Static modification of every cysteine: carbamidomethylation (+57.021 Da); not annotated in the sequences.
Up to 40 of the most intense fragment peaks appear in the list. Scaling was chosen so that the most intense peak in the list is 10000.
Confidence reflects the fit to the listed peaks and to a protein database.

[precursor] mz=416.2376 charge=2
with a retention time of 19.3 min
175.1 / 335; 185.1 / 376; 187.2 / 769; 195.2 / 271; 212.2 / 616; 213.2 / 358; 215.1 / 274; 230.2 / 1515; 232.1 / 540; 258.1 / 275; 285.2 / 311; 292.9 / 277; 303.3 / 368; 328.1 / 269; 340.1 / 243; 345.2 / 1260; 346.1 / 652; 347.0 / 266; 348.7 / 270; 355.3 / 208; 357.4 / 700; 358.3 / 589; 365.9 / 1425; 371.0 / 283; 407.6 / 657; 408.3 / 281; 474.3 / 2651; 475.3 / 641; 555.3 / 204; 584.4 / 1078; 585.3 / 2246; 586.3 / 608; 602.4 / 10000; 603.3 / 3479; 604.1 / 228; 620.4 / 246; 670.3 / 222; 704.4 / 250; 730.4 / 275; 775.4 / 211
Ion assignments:
175.1: y1
212.2: b2-H2O
215.1: y2-NH3
230.2: b2
232.1: y2
328.1: y3-NH3
340.1: b3-H2O
345.2: y3
358.3: b3
365.9: y6++
474.3: y4
475.3: y4 iso1
584.4: y5-H2O
585.3: y5-NH3
586.3: y5-NH3 iso1
602.4: y5
603.3: y5 iso1
730.4: y6
Rank 1: TKQEIGR
Confidence: 0.99
Modifications: none | Theoretical neutral mass: 830.4610 Da | Precursor error: -0.4 ppm | Explained intensity: 78% | Backbone bonds with an ion: 6 of 6 | Order not fixed by the main ion series: none

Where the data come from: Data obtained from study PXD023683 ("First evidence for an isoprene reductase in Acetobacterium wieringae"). Proteolytic enzyme: trypsin. Fragmentation: HCD; instrument: Orbitrap Fusion Lumos. Fragment tolerance: 0.5 m/z.